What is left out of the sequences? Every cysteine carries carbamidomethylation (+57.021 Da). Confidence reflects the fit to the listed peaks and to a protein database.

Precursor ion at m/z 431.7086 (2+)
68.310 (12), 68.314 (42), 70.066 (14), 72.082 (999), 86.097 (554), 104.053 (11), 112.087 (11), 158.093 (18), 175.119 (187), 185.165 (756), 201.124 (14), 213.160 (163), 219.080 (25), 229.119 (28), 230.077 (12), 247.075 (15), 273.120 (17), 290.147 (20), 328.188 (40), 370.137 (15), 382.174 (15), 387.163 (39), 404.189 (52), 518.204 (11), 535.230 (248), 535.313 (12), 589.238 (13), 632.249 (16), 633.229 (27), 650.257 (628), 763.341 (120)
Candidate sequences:
* VLDMNDR, 99%
Modified residues: none | Mass error: +1.4 ppm | Share of listed intensity explained: 97% | Cleavages seen: 6 of 6 | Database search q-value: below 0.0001 | Order taken from the database: none
Assigned peaks: 72.08 imm. V, 86.10 imm. L/I, 104.05 imm. M, 112.09 imm. R-NH3, 158.09 y1-NH3, 175.12 y1, 185.17 a2, 201.12 internal-LD-CO, 213.16 b2, 219.08 internal-DM-CO, 229.12 internal-LD, 230.08 internal-ND, 247.08 internal-DM, 273.12 y2-NH3, 290.15 y2, 328.19 b3, 382.17 y6 2+, 387.16 y3-NH3, 404.19 y3, 518.20 y4-NH3, 535.23 y4, 632.25 y5-H2O, 633.23 y5-NH3, 650.26 y5, 763.34 y6

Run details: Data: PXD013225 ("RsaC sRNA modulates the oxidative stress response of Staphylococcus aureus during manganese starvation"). Sample organism: Staphylococcus aureus. Experimental condition: material: cytoplasmic proteins; method: label-free nanoLC-MS/MS. Peptides were generated by digestion with trypsin.